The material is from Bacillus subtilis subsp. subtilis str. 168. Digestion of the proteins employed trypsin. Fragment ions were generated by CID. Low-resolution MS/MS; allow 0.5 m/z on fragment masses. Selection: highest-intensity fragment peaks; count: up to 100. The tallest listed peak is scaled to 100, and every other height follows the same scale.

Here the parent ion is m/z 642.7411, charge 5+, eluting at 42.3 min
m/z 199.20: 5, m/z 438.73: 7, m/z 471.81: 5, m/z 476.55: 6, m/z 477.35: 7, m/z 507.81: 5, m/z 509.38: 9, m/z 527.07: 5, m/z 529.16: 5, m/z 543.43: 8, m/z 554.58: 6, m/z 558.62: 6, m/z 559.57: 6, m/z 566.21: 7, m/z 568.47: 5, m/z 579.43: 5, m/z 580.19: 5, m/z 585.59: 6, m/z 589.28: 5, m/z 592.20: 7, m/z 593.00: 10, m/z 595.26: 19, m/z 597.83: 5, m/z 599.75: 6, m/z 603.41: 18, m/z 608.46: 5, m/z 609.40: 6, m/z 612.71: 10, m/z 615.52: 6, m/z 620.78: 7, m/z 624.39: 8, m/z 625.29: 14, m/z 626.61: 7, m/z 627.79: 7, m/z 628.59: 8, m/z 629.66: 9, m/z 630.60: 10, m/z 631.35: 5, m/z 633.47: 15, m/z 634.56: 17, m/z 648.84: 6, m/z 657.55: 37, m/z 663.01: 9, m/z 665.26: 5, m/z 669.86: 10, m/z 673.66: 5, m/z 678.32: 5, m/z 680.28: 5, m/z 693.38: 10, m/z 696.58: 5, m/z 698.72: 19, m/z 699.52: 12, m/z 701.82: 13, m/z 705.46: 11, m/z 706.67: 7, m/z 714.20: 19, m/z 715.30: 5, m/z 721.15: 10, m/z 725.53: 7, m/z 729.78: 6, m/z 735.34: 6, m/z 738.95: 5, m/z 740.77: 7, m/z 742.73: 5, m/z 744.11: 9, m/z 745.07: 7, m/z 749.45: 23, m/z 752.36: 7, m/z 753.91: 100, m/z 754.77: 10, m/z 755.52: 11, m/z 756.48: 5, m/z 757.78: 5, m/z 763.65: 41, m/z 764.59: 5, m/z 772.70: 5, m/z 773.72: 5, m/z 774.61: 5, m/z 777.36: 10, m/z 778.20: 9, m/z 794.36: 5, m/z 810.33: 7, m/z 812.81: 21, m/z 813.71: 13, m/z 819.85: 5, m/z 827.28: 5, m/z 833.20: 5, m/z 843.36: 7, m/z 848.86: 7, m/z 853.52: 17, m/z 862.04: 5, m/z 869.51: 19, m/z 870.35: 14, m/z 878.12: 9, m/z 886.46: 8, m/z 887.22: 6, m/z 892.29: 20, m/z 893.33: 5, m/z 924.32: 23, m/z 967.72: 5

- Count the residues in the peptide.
  Peptide length = 30 residues.

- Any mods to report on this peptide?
  No modifications to list.

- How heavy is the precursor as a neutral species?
  3208.669 Da, calculated as (m/z − 1.00728) × 5.

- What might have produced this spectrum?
  VVIELVESEEKTASGIVLPDSAKEKPQEGK
Match confidence: 99%
Competing matches: none found

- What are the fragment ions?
  y14(2+) at 763.65 | y12(2+) at 657.55 | y17(2+) or b17(2+) at 892.29 | b8 at 869.51 | y17(3+) at 595.26 | b8 isotope at 870.35 | b15-H2O(2+) at 777.36 | y25(3+) at 886.46 | b2 at 199.20